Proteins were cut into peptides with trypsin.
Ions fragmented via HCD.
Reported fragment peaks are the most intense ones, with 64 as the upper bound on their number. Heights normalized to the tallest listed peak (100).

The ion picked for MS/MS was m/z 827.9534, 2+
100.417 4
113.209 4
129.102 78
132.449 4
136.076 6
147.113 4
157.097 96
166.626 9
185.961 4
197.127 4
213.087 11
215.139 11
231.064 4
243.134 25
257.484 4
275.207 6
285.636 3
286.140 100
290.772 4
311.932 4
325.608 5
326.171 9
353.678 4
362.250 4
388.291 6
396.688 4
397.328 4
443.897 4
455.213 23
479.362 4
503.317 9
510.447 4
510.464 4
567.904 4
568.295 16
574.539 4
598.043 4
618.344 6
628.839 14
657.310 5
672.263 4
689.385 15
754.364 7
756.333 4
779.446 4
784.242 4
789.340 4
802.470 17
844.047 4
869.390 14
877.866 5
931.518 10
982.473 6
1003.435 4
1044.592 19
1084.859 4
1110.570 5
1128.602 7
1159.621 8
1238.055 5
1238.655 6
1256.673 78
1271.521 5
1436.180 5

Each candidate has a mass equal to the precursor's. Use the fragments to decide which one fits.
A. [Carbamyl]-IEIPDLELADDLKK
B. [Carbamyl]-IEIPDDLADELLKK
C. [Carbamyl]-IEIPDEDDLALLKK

[Carbamyl]-IEIPDLELADDLKK (A).

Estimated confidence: confident, 99%
Fragment ions:
mz,ion
129.102,a(1)+
147.113,y(1)+
157.097,b(1)+
213.087,PD internal
215.139,EI-CO internal
243.134,EI internal
275.207,y(2)+
286.140,b(2)+
326.171,IPD internal
388.291,y(3)+
455.213,EIPD internal
503.317,y(4)+
568.295,PDLEL internal
618.344,y(5)+
628.839,y(11)++
689.385,y(6)+
802.470,y(7)+
931.518,y(8)+
1044.592,y(9)+
1159.621,y(10)+
1238.655,y(11)-H2O+
1256.673,y(11)+